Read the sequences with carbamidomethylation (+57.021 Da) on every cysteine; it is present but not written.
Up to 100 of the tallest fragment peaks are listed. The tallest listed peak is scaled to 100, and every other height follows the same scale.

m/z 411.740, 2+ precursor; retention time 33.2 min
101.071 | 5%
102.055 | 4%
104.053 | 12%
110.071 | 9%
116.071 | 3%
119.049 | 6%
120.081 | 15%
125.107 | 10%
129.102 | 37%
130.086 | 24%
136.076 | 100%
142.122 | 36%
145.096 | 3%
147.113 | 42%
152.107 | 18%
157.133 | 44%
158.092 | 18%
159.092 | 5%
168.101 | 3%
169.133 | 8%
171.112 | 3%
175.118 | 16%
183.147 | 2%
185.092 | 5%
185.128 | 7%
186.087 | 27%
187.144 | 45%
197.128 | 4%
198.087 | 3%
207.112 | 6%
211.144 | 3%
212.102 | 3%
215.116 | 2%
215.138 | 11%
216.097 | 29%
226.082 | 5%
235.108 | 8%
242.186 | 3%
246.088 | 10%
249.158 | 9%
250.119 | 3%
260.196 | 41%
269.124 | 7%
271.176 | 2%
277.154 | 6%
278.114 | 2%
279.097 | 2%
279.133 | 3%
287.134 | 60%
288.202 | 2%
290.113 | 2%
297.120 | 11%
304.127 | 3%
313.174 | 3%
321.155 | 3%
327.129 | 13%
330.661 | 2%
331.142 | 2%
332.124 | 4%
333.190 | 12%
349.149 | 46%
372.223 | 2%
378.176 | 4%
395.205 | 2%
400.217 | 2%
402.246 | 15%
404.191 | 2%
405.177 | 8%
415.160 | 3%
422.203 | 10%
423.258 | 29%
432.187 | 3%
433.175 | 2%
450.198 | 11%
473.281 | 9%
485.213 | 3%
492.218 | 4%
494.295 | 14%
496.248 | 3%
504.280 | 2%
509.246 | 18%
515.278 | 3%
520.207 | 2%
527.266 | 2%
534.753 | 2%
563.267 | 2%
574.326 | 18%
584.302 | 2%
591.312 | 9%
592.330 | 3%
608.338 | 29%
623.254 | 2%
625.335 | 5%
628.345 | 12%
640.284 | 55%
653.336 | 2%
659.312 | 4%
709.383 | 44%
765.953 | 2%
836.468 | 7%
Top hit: LTNAYLK (99%)
Chemical formula: C38H63N9O11; Explained intensity: 47%; Bonds covered: 6 of 6; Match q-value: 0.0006
Fragment matches: 129.102 -> y1-H2O, 130.086 -> y1-NH3, 136.076 -> immonium Y, 147.113 -> y1, 187.144 -> a2, 197.128 -> b2-H2O, 215.138 -> b2, 242.186 -> y2-H2O, 260.196 -> y2, 269.124 -> internal TNA-H2O, 287.134 -> internal TNA, 349.149 -> internal NAY, 372.223 -> a4, 400.217 -> b4, 423.258 -> y3, 450.198 -> internal TNAY, 494.295 -> y4, 591.312 -> y5-NH3, 608.338 -> y5, 709.383 -> y6

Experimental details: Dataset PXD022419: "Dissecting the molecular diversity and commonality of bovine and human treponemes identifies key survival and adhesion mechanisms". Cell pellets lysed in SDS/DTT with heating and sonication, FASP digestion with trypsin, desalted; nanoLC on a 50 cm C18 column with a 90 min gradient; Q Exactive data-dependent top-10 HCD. Conditions of this sample: material: cell pellet. Digested with trypsin. Recorded on Q Exactive.